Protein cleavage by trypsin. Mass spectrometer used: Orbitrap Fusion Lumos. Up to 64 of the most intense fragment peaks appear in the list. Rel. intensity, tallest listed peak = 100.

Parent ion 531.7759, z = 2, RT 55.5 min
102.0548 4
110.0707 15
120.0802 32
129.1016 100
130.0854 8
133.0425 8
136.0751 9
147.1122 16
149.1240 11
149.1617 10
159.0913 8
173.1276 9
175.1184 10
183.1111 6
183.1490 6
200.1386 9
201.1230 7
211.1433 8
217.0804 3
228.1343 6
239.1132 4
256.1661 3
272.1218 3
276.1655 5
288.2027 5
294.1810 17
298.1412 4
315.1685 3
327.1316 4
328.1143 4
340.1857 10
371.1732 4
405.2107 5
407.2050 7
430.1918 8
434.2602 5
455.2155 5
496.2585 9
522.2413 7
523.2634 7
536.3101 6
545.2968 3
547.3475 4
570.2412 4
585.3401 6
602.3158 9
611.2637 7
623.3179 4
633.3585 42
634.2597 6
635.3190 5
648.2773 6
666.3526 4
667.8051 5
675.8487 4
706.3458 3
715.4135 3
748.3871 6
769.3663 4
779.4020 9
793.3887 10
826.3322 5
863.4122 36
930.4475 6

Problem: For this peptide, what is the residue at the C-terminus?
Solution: Lysine (K).

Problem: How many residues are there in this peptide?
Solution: The peptide has 9 residues.

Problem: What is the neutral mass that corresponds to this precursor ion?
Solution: Multiplying (m/z − 1.00728) by 2 gives a neutral mass of 1061.537 Da.

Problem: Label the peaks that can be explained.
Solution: 147.11 (y1), 294.18 (y2), 536.31 (y4), 633.36 (y5), 748.39 (y6), 863.41 (y7), 496.26 (y8(2+)), 200.14 (b2), 315.17 (b3), 430.19 (b4), 769.37 (b7), 129.10 (y1-H2O), 130.09 (y1-NH3), 405.21 (y3-H2O), 183.11 (b2-NH3), 298.14 (b3-NH3), 523.26 (precursor-NH3(2+)), 328.11 (internal-DDP), 340.19 (internal-PLE), 455.22 (internal-DPLE), 102.05 (E immonium), 120.08 (F immonium)

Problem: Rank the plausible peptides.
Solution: AKDDPLEFK 99%

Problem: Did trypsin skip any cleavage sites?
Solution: Missed cleavage count: 1; located after K2.